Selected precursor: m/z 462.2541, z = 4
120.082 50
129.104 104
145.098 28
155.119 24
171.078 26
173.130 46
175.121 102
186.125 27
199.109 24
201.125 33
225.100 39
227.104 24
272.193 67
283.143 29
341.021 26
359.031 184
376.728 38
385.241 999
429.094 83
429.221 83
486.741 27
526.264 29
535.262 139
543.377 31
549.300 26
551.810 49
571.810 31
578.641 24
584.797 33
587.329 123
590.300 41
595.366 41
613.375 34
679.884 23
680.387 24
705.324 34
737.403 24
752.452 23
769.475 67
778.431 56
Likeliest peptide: LSTADGKAFADPEVLRR, probability 99%
PTMs: none; Molecular formula: C80H132N24O26; Mass error: +6.9 ppm; Cleavages seen: 8 of 16; Neutral mass: 1844.987 Da; Order not fixed by the main ion series: L1-S2, T3-A4, G6-K7, F9-D11, P12-E13, V14-R16
Assigned peaks:
120.082 50 Imm-F
129.104 104 unknown
145.098 28 unknown
155.119 24 unknown
171.078 26 unknown
173.130 46 a2
175.121 102 y1
186.125 27 internal GK
199.109 24 internal PE-CO
201.125 33 b2
225.100 39 unknown
227.104 24 internal PE
272.193 67 y4++
283.143 29 unknown
341.021 26 unknown
359.031 184 unknown
376.728 38 y6-NH3++
385.241 999 y6++
429.094 83 unknown
429.221 83 unknown
486.741 27 unknown
526.264 29 unknown
535.262 139 unknown
543.377 31 y4
549.300 26 y15+++
551.810 49 y9++
571.810 31 unknown
578.641 24 unknown
584.797 33 unknown
587.329 123 y10++
590.300 41 unknown
595.366 41 internal PEVLR
613.375 34 unknown
679.884 23 y12++
680.387 24 y12++ isotope
705.324 34 unknown
737.403 24 y13++
752.452 23 y6-NH3
769.475 67 y6
778.431 56 unknown

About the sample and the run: The sample analysed here came from Homo sapiens. Digest: trypsin. Dissociation method: HCD.